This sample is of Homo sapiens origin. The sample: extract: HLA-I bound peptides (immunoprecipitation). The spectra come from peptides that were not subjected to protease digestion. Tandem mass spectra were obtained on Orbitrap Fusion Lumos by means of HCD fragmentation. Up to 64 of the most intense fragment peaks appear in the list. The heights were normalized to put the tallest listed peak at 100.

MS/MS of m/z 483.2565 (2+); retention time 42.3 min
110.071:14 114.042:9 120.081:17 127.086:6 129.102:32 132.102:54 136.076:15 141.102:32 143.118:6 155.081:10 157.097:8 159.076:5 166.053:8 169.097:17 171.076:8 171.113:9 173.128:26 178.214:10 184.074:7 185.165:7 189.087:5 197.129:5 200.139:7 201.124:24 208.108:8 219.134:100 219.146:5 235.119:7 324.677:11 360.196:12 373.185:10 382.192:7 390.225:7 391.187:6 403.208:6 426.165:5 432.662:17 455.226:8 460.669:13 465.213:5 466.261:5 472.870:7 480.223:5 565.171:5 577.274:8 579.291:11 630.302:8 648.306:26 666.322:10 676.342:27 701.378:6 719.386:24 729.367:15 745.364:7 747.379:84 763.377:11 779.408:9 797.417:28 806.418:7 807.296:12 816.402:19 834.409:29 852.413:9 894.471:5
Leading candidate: APPHTSGVSL (prob. 99%)
Mods: none
Chemical formula: C42H68N12O14
Calculated mass: 964.4978 Da
Share of listed intensity explained: 62%
Bonds covered: 6 of 9
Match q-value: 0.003
Taxon: Homo sapiens
Observed mass: 964.498 Da
Peak identities:
110.071: imm(H)
129.102: internal-GV-CO
132.102: y1
141.102: a2
157.097: internal-GV
169.097: b2
171.076: internal-TS-H2O
189.087: internal-TS
201.124: y2-H2O
219.134: y2
235.119: internal-PH
403.208: b4
480.223: internal-PHTSG
577.274: internal-PPHTSG
579.291: internal-PHTSGV
630.302: b7-H2O
648.306: b7
719.386: a8
729.367: b8-H2O
747.379: b8
779.408: y8-H2O
797.417: y8
806.418: a9
816.402: b9-H2O
834.409: b9
894.471: y9